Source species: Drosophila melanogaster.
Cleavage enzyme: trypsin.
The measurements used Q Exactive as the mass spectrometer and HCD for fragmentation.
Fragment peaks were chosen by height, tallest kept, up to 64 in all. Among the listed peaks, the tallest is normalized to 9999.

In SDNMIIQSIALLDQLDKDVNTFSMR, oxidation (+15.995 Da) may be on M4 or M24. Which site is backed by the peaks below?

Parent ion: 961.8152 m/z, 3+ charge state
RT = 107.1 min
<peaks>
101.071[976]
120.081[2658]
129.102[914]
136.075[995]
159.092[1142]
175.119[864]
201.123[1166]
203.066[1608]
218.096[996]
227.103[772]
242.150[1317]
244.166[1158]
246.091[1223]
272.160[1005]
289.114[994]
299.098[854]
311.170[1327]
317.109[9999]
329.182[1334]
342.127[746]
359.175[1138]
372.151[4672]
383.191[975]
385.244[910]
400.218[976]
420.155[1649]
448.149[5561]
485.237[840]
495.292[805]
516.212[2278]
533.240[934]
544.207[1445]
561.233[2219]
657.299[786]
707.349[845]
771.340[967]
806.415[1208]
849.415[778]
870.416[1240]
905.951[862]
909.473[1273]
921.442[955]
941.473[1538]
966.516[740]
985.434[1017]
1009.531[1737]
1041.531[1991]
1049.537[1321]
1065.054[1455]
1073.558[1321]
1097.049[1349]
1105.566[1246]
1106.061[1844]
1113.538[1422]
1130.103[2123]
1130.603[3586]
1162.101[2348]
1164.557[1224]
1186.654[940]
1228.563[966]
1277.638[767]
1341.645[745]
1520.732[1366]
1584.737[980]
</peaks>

b4 at 448.149, b5 at 561.233 and y20(2+) at 1162.101: consistent with M24, not with M4. The site turns out to be M24: SDNMIIQSIALLDQLDKDVNTFSM[Oxidation]R.

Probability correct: 0.99
Peak labels:
- imm(Q), 101.071
- imm(F), 120.081
- y1, 175.119
- int SI, 201.123
- b2, 203.066
- int NM-CO, 218.096
- int IQ, 242.150
- int NM, 246.091
- int SIA, 272.160
- a3, 289.114
- b3-H2O, 299.098
- int IQS-H2O, 311.170
- b3, 317.109
- int IQS, 329.182
- int NMI, 359.175
- int SIAL, 385.244
- int QSIA, 400.218
- a4, 420.155
- b4, 448.149
- a5, 533.240
- b5-NH3, 544.207
- b5, 561.233
- y5, 657.299
- y6-CH4SO, 707.349
- y6, 771.340
- y7-CH4SO, 806.415
- y14(2+), 849.415
- y7, 870.416
- y15(2+), 905.951
- y16-CH4SO(2+), 909.473
- y8-CH4SO, 921.442
- y16(2+), 941.473
- y8, 985.434
- y18-CH4SO(2+), 1009.531
- y18(2+), 1041.531
- y9-CH4SO, 1049.537
- y19-CH4SO(2+), 1073.558
- y19-NH3(2+), 1097.049
- y19(2+), 1105.566
- y19(2+) iso1, 1106.061
- y9, 1113.538
- y20-CH4SO(2+), 1130.103
- y20-CH4SO(2+) iso1, 1130.603
- y20(2+), 1162.101
- y10-CH4SO, 1164.557
- y10, 1228.563
- y11, 1341.645
- y13-CH4SO, 1520.732
- y13, 1584.737